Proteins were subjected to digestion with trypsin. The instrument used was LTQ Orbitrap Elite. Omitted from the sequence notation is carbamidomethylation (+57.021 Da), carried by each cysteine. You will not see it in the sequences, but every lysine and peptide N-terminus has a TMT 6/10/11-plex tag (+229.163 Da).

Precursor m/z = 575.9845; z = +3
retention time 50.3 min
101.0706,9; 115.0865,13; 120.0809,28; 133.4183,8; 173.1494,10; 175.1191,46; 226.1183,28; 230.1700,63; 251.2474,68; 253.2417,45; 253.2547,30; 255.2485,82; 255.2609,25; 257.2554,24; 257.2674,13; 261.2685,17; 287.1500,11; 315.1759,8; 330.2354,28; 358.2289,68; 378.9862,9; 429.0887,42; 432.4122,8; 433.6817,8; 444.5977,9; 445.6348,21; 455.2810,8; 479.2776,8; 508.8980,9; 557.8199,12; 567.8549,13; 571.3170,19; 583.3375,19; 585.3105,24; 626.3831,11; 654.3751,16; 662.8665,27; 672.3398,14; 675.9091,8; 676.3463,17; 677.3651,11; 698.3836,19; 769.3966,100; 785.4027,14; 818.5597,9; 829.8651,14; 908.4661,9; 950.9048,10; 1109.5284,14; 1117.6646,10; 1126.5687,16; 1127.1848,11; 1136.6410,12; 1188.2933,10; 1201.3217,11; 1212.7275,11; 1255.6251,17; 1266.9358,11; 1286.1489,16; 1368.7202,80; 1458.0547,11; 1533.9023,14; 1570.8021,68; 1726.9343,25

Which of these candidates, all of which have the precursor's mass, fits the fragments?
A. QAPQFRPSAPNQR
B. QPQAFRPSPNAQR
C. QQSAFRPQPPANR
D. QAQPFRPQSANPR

The answer is QPQAFRPSPNAQR, option B. The number of matched b and y ions is 9 for A, 11 for B, 3 for C and 8 for D.

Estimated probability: 0.99
Interpreted peaks: imm. Q 101.0706 | imm. F 120.0809 | y1 175.1191 | whole tag 230.1700 | a1 330.2354 | b1 358.2289 | b2 455.2810 | b6++ 479.2776 | b8++ 571.3170 | b3 583.3375 | y5 585.3105 | a4 626.3831 | b4 654.3751 | y6 672.3398 | y12-NH3++ 676.3463 | y7 769.3966 | y8-NH3 908.4661 | y10-NH3 1126.5687 | y12 1368.7202